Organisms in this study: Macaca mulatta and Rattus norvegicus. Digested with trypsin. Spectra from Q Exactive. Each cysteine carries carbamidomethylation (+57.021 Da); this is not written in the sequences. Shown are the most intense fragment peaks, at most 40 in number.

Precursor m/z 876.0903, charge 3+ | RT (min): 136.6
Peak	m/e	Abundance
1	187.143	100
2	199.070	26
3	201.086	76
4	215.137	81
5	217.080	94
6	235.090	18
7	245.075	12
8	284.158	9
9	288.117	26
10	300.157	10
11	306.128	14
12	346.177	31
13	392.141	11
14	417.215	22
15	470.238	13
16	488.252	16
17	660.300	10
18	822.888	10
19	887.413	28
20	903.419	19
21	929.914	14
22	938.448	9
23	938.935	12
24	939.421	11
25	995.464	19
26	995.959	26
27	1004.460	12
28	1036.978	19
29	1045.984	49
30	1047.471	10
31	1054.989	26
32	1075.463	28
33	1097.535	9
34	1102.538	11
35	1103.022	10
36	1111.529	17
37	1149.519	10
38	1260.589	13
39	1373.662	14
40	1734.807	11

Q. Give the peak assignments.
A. 235.090 (y2); 306.128 (y3); 215.137 (b2); 346.177 (b3); 417.215 (b4); 488.252 (b5); 660.300 (b7); 903.419 (b9); 1075.463 (b11); 1260.589 (b13); 1373.662 (b14); 822.888 (b17(2+)); 887.413 (b18(2+)); 1004.460 (b20(2+)); 1054.989 (b21(2+)); 1111.529 (b22(2+)); 217.080 (y2-H2O); 288.117 (y3-H2O); 470.238 (b5-H2O); 995.464 (b20-H2O(2+)); 995.959 (b20-NH3(2+)); 1045.984 (b21-H2O(2+)); 1103.022 (b22-NH3(2+)); 187.143 (a2); 1047.471 (a11); 201.086 (int. AE); 245.075 (int. DE); 392.141 (int. DEF)

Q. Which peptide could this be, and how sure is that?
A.
  TLMAAGDKDGDGKIGVDEFSTLVAES (99%)

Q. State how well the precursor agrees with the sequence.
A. Theory gives m/z 876.0899; the error is then +0.4 ppm.